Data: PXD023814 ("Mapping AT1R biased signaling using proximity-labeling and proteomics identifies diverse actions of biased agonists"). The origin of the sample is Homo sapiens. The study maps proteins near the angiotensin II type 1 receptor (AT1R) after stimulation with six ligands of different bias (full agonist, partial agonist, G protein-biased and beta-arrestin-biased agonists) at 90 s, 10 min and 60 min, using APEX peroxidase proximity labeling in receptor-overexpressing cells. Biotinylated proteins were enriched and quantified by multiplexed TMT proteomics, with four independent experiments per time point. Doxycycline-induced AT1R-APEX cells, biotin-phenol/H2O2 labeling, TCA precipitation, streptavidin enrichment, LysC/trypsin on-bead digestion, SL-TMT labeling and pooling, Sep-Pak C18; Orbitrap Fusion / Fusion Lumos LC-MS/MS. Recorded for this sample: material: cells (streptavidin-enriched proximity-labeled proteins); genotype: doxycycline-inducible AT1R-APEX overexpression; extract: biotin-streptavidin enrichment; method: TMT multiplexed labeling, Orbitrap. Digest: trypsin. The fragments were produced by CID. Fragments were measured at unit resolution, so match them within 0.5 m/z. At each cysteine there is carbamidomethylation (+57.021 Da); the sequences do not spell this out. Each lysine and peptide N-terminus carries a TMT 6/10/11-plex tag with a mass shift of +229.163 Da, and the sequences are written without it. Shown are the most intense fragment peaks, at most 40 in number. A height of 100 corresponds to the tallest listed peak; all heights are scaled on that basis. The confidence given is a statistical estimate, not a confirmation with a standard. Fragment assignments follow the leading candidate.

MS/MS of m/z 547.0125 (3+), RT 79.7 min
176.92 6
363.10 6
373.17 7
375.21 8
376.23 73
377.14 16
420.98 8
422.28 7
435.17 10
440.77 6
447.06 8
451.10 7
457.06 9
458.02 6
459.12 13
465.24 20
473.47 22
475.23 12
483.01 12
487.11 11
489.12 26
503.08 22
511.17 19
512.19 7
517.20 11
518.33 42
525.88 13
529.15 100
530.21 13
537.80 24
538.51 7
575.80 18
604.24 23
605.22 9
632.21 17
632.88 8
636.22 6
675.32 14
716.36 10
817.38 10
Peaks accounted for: y1 = 376.23, b6 2+ = 483.01, y2 = 489.12, b7 2+ = 518.33, b8 2+ or y8 2+ = 575.80, y3 = 604.24, y3 13C = 605.22, b9 2+ or y9 2+ = 632.21, y4 = 675.32, b4 = 716.36, b5 = 817.38
Best hit: FLLLTFADLK, 99%
Modifications: only the fixed ones; Elemental formula: C75[13C]8H133N13[15N]2O18; Share of listed intensity explained: 38%; Taxon: Homo sapiens; Precursor neutral mass: 1638.016 Da